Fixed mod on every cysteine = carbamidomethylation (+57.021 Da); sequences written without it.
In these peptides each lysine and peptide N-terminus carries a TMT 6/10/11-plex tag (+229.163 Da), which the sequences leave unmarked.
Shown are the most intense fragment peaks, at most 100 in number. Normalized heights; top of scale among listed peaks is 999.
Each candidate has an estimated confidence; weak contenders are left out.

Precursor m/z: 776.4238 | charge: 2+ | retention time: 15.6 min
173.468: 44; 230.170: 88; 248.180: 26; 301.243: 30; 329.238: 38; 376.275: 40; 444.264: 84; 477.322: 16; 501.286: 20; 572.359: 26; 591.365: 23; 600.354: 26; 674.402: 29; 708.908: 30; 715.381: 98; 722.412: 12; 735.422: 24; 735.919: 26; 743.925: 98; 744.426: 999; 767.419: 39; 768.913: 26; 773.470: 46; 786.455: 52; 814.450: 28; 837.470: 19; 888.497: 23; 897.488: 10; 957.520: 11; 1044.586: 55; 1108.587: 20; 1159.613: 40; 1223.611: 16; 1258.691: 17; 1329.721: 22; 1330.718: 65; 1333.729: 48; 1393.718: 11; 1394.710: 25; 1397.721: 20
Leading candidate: VDGVDVM[Oxidation]NTK (confident)
Modifications: oxidation on M7
Error: -3.2 ppm
Cleavages seen: 9 of 9
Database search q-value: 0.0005
From protein: Glucose-6-phosphate isomerase (CTHT_0035120, G0S6P5)
Species: Chaetomium thermophilum
Precursor neutral mass: 1550.833 Da
Order not fixed by the main ion series: none
Fragment annotation: y1 = 376.275, y2 = 477.322, y3 = 591.365, y5 = 837.470, y8 = 1108.587, y9 = 1223.611, b1 = 329.238, b2 = 444.264, b3 = 501.286, b4 = 600.354, b5 = 715.381, b6 = 814.450, y4-64 = 674.402, y5-64 = 773.470, y6-64 = 888.497, y8-64 = 1044.586, y9-64 = 1159.613, b7-64 = 897.488, a1 = 301.243, a4 = 572.359, a6 = 786.455, prec-64^2+ = 744.426, prec-18^2+ = 767.419, tag ion = 230.170

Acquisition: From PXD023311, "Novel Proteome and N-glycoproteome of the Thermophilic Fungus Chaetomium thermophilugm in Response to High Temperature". The sample under study is from Thermochaetoides thermophila. Conditions of this sample: strain: CGMCC 3.17990; material: mycelium; medium: CCM medium; time: 3 days growth; temperature: 30, 50 and 55 °C mixed in one TMT set; fraction: 16. Enzyme used for proteolysis: trypsin. Fragmentation by HCD; spectra measured on Q Exactive Plus.